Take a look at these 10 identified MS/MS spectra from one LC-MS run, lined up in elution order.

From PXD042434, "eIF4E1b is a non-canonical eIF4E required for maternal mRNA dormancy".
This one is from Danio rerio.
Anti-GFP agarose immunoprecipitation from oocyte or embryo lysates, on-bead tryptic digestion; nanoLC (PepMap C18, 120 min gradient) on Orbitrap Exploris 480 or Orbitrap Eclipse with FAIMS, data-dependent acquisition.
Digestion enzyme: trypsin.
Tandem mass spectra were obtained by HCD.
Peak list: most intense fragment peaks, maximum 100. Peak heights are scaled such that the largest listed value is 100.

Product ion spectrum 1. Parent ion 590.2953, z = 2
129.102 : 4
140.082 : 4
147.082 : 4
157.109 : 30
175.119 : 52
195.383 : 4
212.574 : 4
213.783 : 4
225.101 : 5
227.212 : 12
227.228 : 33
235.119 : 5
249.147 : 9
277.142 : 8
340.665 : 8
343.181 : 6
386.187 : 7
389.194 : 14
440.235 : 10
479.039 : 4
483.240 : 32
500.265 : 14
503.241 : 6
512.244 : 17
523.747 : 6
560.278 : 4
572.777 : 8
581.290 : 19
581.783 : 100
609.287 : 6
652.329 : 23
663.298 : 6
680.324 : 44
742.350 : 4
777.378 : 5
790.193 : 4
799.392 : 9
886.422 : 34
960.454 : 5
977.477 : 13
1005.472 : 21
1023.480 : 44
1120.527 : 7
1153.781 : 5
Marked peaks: y1+ 175.119, y4+ 500.265, y7++ 343.181, y9+ 799.392, y10+ 886.422, y11+ 1023.480, y11++ 512.244, b7+ 609.287, b8+ 680.324, b8++ 340.665, b9+ 777.378, b9++ 389.194, b11+ 1005.472, b11++ 503.241, y1-H2O+ 157.109, y3-NH3+ 386.187, y4-NH3+ 483.240, b2-NH3+ 277.142, b8-NH3+ 663.298, a8+ 652.329, a11+ 977.477, prec-H2O++ 581.290, prec-NH3++ 581.783, int(HS) 225.101
Call: RHSGGGGAPPMR
Probability: 99%
Modified residues: none; Calculated monoisotopic mass: 1178.5727 Da; Intensity explained: 79%

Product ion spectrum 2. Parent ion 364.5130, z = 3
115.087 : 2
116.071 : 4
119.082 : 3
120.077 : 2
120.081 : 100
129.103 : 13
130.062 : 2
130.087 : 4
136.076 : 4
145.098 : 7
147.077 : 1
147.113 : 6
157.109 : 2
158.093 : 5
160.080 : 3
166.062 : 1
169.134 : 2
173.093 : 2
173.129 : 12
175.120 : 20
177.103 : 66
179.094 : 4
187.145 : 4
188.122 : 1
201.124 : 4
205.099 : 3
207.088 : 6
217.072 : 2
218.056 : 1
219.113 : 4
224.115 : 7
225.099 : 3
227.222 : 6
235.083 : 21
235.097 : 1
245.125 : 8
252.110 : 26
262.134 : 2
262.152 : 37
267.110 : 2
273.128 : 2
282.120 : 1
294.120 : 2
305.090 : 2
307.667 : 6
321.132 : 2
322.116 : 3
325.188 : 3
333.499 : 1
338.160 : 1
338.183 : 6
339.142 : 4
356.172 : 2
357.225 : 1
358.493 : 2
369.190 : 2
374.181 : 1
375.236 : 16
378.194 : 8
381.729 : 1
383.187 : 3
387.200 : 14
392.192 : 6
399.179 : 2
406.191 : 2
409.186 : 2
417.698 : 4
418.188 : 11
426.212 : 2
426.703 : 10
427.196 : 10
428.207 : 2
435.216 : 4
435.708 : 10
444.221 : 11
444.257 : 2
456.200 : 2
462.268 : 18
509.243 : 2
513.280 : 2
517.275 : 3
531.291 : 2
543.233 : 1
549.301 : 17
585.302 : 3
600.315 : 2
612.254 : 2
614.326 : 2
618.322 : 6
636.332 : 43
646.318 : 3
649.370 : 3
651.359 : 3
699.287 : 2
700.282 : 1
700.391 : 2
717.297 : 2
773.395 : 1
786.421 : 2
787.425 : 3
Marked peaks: y1+ 175.120, y2+ 262.152, y3+ 375.236, y3++ 188.122, y4+ 462.268, y5+ 549.301, y6+ 636.332, y7+ 773.395, y7++ 387.200, y8++ 444.221, b2+ 205.099, b4+ 456.200, b5+ 543.233, b7+ 717.297, y1-H2O+ 157.109, y1-NH3+ 158.093, y2-NH3+ 245.125, y3-H2O+ 357.225, y4-H2O+ 444.257, y5-H2O+ 531.291, y6-H2O+ 618.322, y7-H2O++ 378.194, y8-H2O++ 435.216, y8-NH3++ 435.708, y9-NH3++ 509.243, b6-H2O+ 612.254, b7-H2O+ 699.287, a2+ 177.103, a4+ 428.207, int(SL-CO) 173.129, int(SL) 201.124, int(HS-H2O) 207.088, int(NH-CO) 224.115, int(HS) 225.099, int(NH) 252.110, int(NHS-H2O) 321.132, int(NHS) 339.142, int(FNH) 399.179, imm. F 120.081
Call: GFNHSSSLSR
Probability: 99%
Modified residues: none; Calculated monoisotopic mass: 1090.5156 Da; Intensity explained: 68%

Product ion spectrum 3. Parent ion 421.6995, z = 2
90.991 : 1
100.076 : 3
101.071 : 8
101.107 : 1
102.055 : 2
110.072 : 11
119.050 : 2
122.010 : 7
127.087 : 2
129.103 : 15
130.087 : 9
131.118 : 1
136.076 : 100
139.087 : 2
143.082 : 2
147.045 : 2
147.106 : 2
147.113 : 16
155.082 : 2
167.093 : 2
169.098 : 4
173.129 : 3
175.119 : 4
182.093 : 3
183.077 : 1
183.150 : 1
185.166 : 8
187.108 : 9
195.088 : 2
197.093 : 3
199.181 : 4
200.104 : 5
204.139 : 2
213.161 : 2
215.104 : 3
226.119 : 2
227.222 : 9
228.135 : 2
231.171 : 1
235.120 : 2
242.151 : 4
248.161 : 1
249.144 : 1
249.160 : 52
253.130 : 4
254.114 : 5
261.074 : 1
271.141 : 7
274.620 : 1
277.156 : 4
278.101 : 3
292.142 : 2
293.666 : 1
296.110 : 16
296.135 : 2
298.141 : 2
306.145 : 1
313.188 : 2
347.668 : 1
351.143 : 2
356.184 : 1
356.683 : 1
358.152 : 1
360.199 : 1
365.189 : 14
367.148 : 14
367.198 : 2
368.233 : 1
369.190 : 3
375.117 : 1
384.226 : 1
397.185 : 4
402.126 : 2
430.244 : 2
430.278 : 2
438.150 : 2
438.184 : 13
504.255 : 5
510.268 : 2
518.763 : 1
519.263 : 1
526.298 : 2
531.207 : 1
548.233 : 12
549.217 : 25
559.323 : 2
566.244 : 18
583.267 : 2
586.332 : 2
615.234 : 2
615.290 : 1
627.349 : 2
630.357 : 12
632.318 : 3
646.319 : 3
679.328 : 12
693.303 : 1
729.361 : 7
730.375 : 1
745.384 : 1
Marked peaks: y1+ 147.113, y2+ 296.110, y3+ 367.148, y4+ 438.184, y5+ 566.244, y6+ 679.328, b2+ 277.156, y1-H2O+ 129.103, y1-NH3+ 130.087, y2-H2O+ 278.101, y5-NH3+ 549.217, a2+ 249.160, int(AA) 143.082, int(QA) 200.104, int(IQ) 242.151, int(QAA) 271.141, int(IQA) 313.188, int(IQAA) 384.226, imm. Q 101.071, imm. K 101.107, imm. Y 136.076
Call: YIQAAC[+45.9877]K
Probability: 90%

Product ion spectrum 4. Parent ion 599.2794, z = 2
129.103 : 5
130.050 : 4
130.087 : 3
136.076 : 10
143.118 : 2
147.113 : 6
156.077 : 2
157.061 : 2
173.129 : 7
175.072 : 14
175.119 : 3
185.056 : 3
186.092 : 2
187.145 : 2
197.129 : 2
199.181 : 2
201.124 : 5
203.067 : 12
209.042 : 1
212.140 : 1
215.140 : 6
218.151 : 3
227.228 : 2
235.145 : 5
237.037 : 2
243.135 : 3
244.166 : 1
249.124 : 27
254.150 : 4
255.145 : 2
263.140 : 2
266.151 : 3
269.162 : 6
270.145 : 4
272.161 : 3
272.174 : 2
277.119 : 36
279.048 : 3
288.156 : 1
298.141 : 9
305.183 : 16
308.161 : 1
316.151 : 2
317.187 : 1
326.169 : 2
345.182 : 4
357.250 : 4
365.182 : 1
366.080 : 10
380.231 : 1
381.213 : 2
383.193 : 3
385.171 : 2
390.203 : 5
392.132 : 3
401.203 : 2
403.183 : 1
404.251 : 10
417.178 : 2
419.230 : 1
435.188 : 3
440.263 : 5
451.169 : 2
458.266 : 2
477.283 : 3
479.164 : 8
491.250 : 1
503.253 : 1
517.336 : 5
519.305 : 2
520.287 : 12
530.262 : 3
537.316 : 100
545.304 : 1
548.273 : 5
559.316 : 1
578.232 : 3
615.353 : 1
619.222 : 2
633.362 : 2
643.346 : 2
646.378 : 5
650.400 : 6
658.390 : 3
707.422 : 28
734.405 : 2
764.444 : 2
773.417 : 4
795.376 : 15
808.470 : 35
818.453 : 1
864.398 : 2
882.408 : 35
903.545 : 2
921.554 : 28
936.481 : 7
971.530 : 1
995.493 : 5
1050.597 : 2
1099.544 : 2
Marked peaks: y1+ 147.113, y2+ 218.151, y3+ 305.183, y4+ 404.251, y5+ 517.336, y6+ 646.378, y7+ 795.376, y8+ 882.408, y9+ 995.493, b2+ 203.067, b3+ 316.151, b4+ 403.183, y1-H2O+ 129.103, y1-NH3+ 130.087, y2-NH3+ 201.124, y8-H2O+ 864.398, b2-H2O+ 185.056, b3-H2O+ 298.141, b4-H2O+ 385.171, a2+ 175.072, a3+ 288.156, int(SC[+45.9877]E) 366.080, int(C[+45.9877]EI) 392.132, int(LSC[+45.9877]E) 479.164
Call: DSLSC[+45.9877]EIVSAK
Probability: 90%

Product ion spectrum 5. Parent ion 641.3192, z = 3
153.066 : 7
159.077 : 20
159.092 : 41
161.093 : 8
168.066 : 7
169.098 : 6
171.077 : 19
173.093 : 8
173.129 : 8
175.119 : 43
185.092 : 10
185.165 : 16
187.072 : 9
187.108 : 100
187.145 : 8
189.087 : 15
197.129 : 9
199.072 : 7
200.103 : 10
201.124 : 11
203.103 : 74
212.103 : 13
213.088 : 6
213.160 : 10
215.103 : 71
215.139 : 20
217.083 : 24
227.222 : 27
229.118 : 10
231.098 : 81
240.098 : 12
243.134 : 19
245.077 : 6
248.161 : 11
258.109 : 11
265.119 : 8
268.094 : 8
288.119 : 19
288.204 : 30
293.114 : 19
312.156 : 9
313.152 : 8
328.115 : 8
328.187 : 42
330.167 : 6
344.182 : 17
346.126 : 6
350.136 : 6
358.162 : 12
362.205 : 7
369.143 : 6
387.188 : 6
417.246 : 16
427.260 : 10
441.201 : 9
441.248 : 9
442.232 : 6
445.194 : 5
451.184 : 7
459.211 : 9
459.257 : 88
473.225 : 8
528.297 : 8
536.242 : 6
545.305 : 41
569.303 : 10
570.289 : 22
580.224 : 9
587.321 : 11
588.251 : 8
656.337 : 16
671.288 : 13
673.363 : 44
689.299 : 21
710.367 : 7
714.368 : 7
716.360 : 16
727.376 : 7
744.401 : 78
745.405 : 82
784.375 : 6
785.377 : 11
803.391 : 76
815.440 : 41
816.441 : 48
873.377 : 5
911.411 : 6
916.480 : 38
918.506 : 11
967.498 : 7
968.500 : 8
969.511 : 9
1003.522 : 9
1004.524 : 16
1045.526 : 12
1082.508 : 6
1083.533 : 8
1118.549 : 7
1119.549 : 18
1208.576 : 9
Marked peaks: y2+ 248.161, y3+ 362.205, y4+ 459.257, y5+ 587.321, y6+ 716.360, y7+ 803.391, y8+ 916.480, y9+ 1045.526, y10+ 1208.576, b2+ 215.103, b3+ 328.187, b4+ 427.260, b7+ 714.368, b10+ 1119.549, y3-NH3++ 173.093, y4-H2O+ 441.248, y4-NH3+ 442.232, y5-H2O+ 569.303, y5-NH3+ 570.289, y7-H2O+ 785.377, a2+ 187.108, int(TGE) 288.119, int(EIS-H2O) 312.156, int(PNT) 313.152, int(EIS) 330.167, int(GEY) 350.136, int(VTGE) 387.188, int(TGEY) 451.184, int(EISE) 459.211
Call: DVLVTGEYEISEQPNTK
Probability: 99%
Modified residues: none; Calculated monoisotopic mass: 1920.9317 Da; Intensity explained: 34%

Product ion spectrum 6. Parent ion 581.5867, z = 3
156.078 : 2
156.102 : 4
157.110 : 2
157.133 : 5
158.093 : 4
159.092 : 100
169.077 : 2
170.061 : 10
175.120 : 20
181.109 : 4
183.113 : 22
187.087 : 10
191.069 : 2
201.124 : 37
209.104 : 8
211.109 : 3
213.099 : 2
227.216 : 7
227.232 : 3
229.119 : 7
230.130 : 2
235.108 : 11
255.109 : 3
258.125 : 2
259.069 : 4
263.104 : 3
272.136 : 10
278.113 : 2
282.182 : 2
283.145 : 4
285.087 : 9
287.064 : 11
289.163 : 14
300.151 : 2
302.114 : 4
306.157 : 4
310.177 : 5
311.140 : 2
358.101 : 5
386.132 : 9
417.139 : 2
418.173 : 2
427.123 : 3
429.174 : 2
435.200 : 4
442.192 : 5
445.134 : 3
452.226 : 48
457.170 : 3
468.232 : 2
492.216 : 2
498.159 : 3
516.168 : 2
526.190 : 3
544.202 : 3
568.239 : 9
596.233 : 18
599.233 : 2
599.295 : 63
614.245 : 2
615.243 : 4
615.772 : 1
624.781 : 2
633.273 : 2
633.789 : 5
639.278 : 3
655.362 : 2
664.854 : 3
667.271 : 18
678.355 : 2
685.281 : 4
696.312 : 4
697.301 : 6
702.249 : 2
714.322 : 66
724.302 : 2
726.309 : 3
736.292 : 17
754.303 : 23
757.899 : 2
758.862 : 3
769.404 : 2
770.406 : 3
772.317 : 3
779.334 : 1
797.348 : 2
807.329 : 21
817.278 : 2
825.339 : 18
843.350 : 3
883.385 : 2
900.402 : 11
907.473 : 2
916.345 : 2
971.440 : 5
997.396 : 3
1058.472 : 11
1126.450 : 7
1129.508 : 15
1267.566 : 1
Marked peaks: y1+ 175.120, y2+ 289.163, y3+ 452.226, y4+ 599.295, y4++ 300.151, y5+ 714.322, y6+ 900.402, y7+ 971.440, y8+ 1058.472, y9+ 1129.508, y10++ 633.789, b2+ 229.119, b5+ 614.245, b6+ 685.281, b7+ 772.317, b8+ 843.350, y1-H2O+ 157.110, y1-NH3+ 158.093, y2-NH3+ 272.136, y3-NH3+ 435.200, y5-H2O+ 696.312, y5-NH3+ 697.301, y6-NH3++ 442.192, y10-H2O++ 624.781, b2-H2O+ 211.109, b3-H2O+ 310.177, b5-H2O+ 596.233, b6-H2O+ 667.271, b7-H2O+ 754.303, b8-H2O+ 825.339, b10-H2O+ 1126.450, a2+ 201.124, int(HA-CO) 181.109, int(HA) 209.104, int(AW-CO) 230.130, int(DF-CO) 235.108, int(AW) 258.125, int(C[+45.9877]H-CO) 259.069, int(DF) 263.104, int(YN) 278.113, int(FY-CO) 283.145, int(C[+45.9877]H) 287.064, int(WD) 302.114, int(FY) 311.140, int(C[+45.9877]HA) 358.101, int(VC[+45.9877]H) 386.132, int(C[+45.9877]HAS) 445.134, int(VC[+45.9877]HA) 457.170, imm. W 159.092
Call: EVVC[+45.9877]HASAWDFYNR
Probability: 90%

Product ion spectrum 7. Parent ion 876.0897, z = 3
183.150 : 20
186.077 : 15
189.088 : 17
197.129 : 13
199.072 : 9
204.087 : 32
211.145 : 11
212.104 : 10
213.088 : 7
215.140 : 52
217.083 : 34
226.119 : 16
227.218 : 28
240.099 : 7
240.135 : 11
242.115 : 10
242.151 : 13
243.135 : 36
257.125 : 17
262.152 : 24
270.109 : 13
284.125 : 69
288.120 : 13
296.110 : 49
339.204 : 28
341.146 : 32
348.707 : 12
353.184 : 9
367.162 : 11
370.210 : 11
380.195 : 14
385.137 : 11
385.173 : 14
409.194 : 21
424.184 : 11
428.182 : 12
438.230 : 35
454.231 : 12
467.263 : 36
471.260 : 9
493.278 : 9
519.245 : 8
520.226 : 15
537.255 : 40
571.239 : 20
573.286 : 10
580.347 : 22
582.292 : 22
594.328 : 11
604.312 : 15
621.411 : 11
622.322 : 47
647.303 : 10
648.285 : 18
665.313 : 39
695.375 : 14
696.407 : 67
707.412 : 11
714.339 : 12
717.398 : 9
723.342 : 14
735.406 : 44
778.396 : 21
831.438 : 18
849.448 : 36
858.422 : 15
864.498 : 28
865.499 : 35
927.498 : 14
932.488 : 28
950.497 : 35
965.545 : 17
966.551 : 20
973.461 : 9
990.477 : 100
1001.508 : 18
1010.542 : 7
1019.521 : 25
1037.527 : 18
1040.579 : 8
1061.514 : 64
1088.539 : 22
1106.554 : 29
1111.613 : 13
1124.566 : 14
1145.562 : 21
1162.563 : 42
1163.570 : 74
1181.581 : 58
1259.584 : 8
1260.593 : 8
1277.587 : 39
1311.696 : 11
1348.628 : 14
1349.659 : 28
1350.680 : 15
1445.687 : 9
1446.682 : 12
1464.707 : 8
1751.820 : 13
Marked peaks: y2+ 296.110, y3+ 409.194, y4+ 537.255, y5+ 665.313, y6+ 778.396, y7++ 438.230, y8+ 990.477, y9+ 1061.514, y10+ 1162.563, y11+ 1277.587, y12+ 1348.628, y13+ 1445.687, y13++ 723.342, b2+ 243.135, b5+ 622.322, b6+ 735.406, b7+ 849.448, b8+ 950.497, b9+ 1037.527, b10+ 1124.566, b11+ 1181.581, b14+ 1464.707, b17+ 1751.820, y4-H2O+ 519.245, y4-NH3+ 520.226, y5-NH3+ 648.285, y7-NH3+ 858.422, y11-H2O+ 1259.584, y13-H2O++ 714.339, b5-H2O+ 604.312, b6-H2O+ 717.398, b7-H2O+ 831.438, b8-H2O+ 932.488, b9-H2O+ 1019.521, b10-H2O+ 1106.554, b11-H2O+ 1163.570, b11-H2O++ 582.292, b14-H2O+ 1446.682, a2+ 215.140, a5+ 594.328, a6+ 707.412, int(PL-CO) 183.150, int(TS) 189.088, int(DT-H2O) 199.072, int(PL) 211.145, int(DP) 213.088, int(DT) 217.083, int(GPA) 226.119, int(SGP) 242.115, int(LQ) 242.151, int(QQ) 257.125, int(ADT-H2O) 270.109, int(PAD) 284.125, int(ADT) 288.120, int(PLQ) 339.204, int(GPAD) 341.146, int(LQQ) 370.210, int(IEH) 380.195, int(PADT) 385.173, int(DPLQ) 454.231, int(PLQQ) 467.263, int(IIEH) 493.278, int(PADTAD) 571.239, int(PLQQI) 580.347, y11-H2O+ iso1 1260.593
Call: EIIEHLNTSSGPADTADPLQQIC[+45.9877]K
Probability: 90%

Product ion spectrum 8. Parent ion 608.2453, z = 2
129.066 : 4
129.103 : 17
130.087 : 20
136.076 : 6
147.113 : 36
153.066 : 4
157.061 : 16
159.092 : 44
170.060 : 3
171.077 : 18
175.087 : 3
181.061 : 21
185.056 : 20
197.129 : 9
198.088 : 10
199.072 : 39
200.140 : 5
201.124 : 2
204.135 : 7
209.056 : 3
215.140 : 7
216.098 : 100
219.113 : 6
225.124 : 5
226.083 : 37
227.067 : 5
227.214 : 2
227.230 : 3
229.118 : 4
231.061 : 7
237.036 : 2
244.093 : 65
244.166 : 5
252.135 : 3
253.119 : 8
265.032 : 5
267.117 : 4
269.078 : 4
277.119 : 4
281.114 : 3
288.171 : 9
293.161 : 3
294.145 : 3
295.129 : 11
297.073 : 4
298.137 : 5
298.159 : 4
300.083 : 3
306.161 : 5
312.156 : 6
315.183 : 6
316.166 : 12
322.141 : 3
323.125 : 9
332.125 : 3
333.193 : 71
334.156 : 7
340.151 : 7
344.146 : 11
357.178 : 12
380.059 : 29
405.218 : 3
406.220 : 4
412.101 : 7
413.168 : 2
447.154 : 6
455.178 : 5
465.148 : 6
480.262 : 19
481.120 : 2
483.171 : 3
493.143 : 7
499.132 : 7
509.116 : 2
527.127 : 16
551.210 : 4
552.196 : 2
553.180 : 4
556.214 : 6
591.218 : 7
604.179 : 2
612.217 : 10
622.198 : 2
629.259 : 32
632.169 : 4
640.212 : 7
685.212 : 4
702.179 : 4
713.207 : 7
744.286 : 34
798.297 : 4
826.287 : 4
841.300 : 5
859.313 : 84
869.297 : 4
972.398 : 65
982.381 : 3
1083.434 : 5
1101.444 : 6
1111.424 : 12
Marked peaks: y1+ 147.113, y2+ 333.193, y3+ 480.262, y4+ 629.259, y5+ 744.286, y6+ 859.313, y7+ 972.398, y8+ 1101.444, b2+ 244.093, b3+ 357.178, y1-H2O+ 129.103, y1-NH3+ 130.087, y2-H2O+ 315.183, y2-NH3+ 316.166, y6-H2O+ 841.300, y8-H2O+ 1083.434, b2-H2O+ 226.083, b2-NH3+ 227.067, b3-NH3+ 340.151, b4-NH3+ 455.178, a2+ 216.098, int(LD-CO) 201.124, int(LD) 229.118, int(DD) 231.061, int(DC[+45.9877]-CO) 237.036, int(DC[+45.9877]) 265.032, int(C[+45.9877]F-CO) 269.078, int(C[+45.9877]F) 297.073, int(FW-CO) 306.161, int(FW) 334.156, int(LDD) 344.146, int(DDC[+45.9877]) 380.059, int(DC[+45.9877]F) 412.101, int(LDDC[+45.9877]) 493.143, int(DDC[+45.9877]F) 527.127, imm. W 159.092
Call: NELDDC[+45.9877]FWK
Probability: 90%

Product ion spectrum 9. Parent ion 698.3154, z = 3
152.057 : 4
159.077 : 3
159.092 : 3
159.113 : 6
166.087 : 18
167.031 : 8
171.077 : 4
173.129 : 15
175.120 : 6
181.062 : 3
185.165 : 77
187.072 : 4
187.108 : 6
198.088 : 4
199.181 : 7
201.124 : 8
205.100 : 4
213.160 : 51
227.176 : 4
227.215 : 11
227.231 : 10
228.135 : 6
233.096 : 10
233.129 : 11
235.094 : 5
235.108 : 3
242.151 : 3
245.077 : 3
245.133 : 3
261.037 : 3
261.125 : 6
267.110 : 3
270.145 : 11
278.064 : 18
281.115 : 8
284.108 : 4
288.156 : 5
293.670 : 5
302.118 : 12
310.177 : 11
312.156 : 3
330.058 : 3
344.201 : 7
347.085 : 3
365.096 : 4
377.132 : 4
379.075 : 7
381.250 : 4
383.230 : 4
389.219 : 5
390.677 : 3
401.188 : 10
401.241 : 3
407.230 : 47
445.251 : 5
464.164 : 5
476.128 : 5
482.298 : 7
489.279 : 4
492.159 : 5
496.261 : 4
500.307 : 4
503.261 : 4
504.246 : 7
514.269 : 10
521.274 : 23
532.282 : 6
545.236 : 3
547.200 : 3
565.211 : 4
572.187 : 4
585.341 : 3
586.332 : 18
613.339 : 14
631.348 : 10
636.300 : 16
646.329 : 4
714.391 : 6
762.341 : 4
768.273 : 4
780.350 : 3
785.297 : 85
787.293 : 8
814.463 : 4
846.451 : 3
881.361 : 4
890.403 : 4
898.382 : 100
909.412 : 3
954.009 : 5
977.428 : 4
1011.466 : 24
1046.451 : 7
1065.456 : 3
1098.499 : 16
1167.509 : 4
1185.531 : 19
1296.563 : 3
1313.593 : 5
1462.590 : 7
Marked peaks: y2+ 310.177, y3+ 407.230, y4+ 521.274, y5+ 636.300, y6+ 785.297, y7+ 898.382, y8+ 1011.466, y9+ 1098.499, y10+ 1185.531, y11+ 1313.593, y12+ 1462.590, b2+ 213.160, b3+ 344.201, b4+ 445.251, b5+ 532.282, b6+ 631.348, b7+ 780.350, y3-H2O+ 389.219, y4-H2O+ 503.261, y4-NH3+ 504.246, y6-NH3+ 768.273, y7-NH3+ 881.361, y11-NH3+ 1296.563, b5-H2O+ 514.269, b6-H2O+ 613.339, b7-H2O+ 762.341, b8-H2O+ 890.403, b9-H2O+ 977.428, a2+ 185.165, int(SV-CO) 159.113, int(SI-CO) 173.129, int(SV) 187.108, int(II-CO) 199.181, int(SI) 201.124, int(MT-CO) 205.100, int(II) 227.176, int(MT) 233.096, int(PY-CO) 233.129, int(LM) 245.133, int(PY) 261.125, int(TSV-H2O) 270.145, int(C[+45.9877]Q) 278.064, int(TSV) 288.156, int(C[+45.9877]QS-H2O) 347.085, int(C[+45.9877]QS) 365.096, int(VC[+45.9877]Q) 377.132, int(C[+45.9877]DN) 379.075, int(SSII) 401.241, int(SVC[+45.9877]Q) 464.164, int(C[+45.9877]DNP) 476.128, int(IC[+45.9877]DN) 492.159
Call: VLMTSVC[+45.9877]QSSIIC[+45.9877]DNPYK
Probability: 90%

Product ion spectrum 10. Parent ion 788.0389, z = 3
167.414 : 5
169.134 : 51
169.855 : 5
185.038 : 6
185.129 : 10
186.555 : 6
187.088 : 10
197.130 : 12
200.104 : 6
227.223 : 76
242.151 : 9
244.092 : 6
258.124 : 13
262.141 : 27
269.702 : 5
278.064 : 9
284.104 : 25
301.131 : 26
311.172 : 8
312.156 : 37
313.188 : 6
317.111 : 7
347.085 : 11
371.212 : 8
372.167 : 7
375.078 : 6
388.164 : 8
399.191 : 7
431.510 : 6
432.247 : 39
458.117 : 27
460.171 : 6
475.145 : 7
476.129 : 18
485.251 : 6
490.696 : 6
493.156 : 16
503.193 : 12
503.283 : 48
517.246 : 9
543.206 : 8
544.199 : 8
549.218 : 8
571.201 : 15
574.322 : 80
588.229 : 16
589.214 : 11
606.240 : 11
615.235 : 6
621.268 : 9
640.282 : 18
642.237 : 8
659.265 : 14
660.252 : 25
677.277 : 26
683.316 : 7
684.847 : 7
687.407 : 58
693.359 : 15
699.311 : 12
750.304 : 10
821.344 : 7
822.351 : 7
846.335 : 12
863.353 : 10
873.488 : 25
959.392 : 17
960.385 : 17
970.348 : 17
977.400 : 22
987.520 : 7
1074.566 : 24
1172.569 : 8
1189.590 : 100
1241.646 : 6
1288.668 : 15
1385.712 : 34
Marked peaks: y2+ 262.141, y4+ 432.247, y5+ 503.283, y6+ 574.322, y7+ 687.407, y8+ 873.488, y9+ 987.520, y10+ 1074.566, y11+ 1189.590, y12+ 1288.668, y13+ 1385.712, y13++ 693.359, b2+ 278.064, b4+ 493.156, b5+ 606.240, b6+ 677.277, b7+ 863.353, b8+ 977.400, y11-NH3+ 1172.569, y13-NH3++ 684.847, b3-NH3+ 375.078, b4-H2O+ 475.145, b4-NH3+ 476.129, b5-H2O+ 588.229, b5-NH3+ 589.214, b6-H2O+ 659.265, b6-NH3+ 660.252, b7-NH3+ 846.335, b8-H2O+ 959.392, int(PV-CO) 169.134, int(LA) 185.129, int(PV) 197.130, int(AAG) 200.104, int(AGL) 242.151, int(AW) 258.124, int(WN) 301.131, int(NPV) 311.172, int(PVD) 312.156, int(LAAG) 313.188, int(DSN) 317.111, int(LAW) 371.212, int(AWN) 372.167, int(SNW) 388.164, int(PVDS) 399.191, int(LAWN) 485.251, int(DSNW) 503.193, int(PVDSNW) 699.311
Call: QC[+45.9877]NTLAWNPVDSNWLAAGLDK
Probability: 90%